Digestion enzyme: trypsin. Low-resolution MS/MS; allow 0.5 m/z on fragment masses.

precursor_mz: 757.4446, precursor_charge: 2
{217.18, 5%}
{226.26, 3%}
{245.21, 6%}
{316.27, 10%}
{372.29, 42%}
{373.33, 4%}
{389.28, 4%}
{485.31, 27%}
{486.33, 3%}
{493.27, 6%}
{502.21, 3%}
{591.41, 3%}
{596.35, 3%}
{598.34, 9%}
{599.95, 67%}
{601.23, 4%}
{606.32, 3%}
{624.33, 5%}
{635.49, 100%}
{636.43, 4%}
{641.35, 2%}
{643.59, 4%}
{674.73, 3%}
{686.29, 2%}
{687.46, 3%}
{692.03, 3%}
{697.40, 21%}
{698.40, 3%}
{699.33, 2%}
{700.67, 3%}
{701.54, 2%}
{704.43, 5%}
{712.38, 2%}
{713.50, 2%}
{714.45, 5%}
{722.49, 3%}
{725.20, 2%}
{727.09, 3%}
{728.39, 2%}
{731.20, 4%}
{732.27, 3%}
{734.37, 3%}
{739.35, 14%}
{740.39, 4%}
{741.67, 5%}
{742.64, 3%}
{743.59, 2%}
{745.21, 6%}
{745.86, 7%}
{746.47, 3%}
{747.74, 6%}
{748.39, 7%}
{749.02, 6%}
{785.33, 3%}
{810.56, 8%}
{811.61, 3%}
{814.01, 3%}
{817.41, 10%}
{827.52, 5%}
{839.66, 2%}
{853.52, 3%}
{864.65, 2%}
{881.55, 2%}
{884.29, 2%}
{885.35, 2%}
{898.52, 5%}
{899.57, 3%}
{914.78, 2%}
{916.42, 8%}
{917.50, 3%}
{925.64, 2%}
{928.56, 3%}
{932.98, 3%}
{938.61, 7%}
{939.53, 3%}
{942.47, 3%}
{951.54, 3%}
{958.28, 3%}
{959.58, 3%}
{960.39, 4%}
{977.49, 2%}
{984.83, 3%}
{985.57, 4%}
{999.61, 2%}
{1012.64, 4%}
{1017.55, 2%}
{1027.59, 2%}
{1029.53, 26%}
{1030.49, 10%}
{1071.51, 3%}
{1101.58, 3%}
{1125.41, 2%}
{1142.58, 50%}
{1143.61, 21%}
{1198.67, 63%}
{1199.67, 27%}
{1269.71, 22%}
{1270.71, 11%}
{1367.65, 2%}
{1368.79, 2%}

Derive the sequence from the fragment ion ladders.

Precursor m/z = 757.4446, charge = 2+, neutral mass = 1512.875 Da.

y series, read from the C-terminus, beginning at water plus a proton (19.018):
y ion 372.29: +353.27 = unidentified residues
y ion 485.31: +113.02 = L/I
y ion 598.34: +113.03 = L/I
y ion 697.40: +99.06 = V
y ion 810.56: +113.16 = L/I
y ion 938.61: +128.05 = K/Q
y ion 1101.58: +162.97 = Y
y ion 1198.67: +97.09 = P
y ion 1269.71: +71.04 = A
Delta mass, final y ion to intact peptide (MH+): 244.17 = a gap that fits D + E, or F + P, or L/I + M, or M(+15.99) + P (order open)

b series | from N-terminus | start H+ (1.007):
b2 245.21: +244.20 = a gap that fits D + E, or F + P, or L/I + M, or M(+15.99) + P (order open)
b3 316.27: +71.06 = A
b ion 704.43: +388.16 = unidentified residues
b ion 817.41: +112.98 = L/I
b ion 916.42: +99.01 = V
b ion 1029.53: +113.11 = L/I
b ion 1142.58: +113.05 = L/I
b ion 1367.65: +225.07 = a gap that fits K/Q + P (order open)
MH+ minus water minus the last b ion: 128.22 = K/Q

Combined: <gap 244.20>APY(K/Q)LVLL<gap 225.07>(K/Q). These steps give only the mass of each gap. L stands for leucine or isoleucine, which have the same mass.

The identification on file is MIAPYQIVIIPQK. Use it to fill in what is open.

- MI: calculated 244.125, observed 244.20
- PQ: calculated 225.111, observed 225.07
Its calculated mass is 1512.874 Da, and the precursor gives 1512.875.

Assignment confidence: confident, 99%
Marked peaks: 372.29 y3 | 485.31 y4 | 598.34 y5 | 697.40 y6 | 810.56 y7 | 938.61 y8 | 1101.58 y9 | 1198.67 y10 | 599.95 y10++ | 1269.71 y11 | 635.49 y11++ | 245.21 b2 | 316.27 b3 | 704.43 b6 | 817.41 b7 | 916.42 b8 | 1029.53 b9 | 1142.58 b10 | 1367.65 b12 | 686.29 b6-H2O | 898.52 b8-H2O | 217.18 a2 | 373.33 y3 iso1 | 486.33 y4 iso1 | 698.40 y6 iso1 | 811.61 y7 iso1 | 917.50 b8 iso1 | 939.53 y8 iso1 | 1030.49 b9 iso1 | 1143.61 b10 iso1 | 1199.67 y10 iso1 | 1270.71 y11 iso1 | 1368.79 b12 iso1